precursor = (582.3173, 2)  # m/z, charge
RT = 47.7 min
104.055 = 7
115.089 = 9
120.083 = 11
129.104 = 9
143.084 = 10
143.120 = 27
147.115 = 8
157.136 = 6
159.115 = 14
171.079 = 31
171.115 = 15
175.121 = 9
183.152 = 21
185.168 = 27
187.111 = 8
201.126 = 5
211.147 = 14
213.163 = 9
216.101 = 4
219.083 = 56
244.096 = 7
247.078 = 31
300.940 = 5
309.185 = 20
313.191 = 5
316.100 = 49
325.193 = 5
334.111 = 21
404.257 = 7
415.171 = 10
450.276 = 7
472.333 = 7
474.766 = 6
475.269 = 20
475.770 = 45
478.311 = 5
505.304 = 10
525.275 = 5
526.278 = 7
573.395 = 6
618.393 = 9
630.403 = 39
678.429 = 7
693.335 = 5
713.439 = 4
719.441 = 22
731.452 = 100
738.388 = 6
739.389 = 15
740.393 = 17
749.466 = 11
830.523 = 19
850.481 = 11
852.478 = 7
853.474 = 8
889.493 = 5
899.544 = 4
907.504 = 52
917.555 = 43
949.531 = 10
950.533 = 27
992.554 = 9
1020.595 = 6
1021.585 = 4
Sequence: DMSVTGTAILR 99%
Modifications: none
Theoretical neutral mass: 1162.6016 Da
Precursor error: +15.8 ppm
Backbone bonds with an ion: 6 of 10
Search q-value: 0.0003
Observed mass: 1162.620 Da
Peaks accounted for: y1 = 175.121, y4 = 472.333, y6 = 630.403, y7 = 731.452, y8 = 830.523, y9 = 917.555, b2 = 247.078, b3 = 334.111, y7-H2O = 713.439, y9-H2O = 899.544, y9-H2O 2+ = 450.276, b3-H2O = 316.100, b4-H2O = 415.171, a2 = 219.083, Imm-M = 104.055
Further peaks fit a co-eluting peptide: AAIGMTLTGTVK (2+, m/z 581.84): b2 = 143.084, y1 = 147.115, b4 = 313.191, y4 = 404.257, y5 = 505.304, y6 = 618.393, y7 = 719.441, y8 = 850.481, y9 = 907.504, y10 = 1020.595

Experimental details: Protein digestion was performed with trypsin. MS2 spectra: HCD, acquired on Q Exactive HF-X.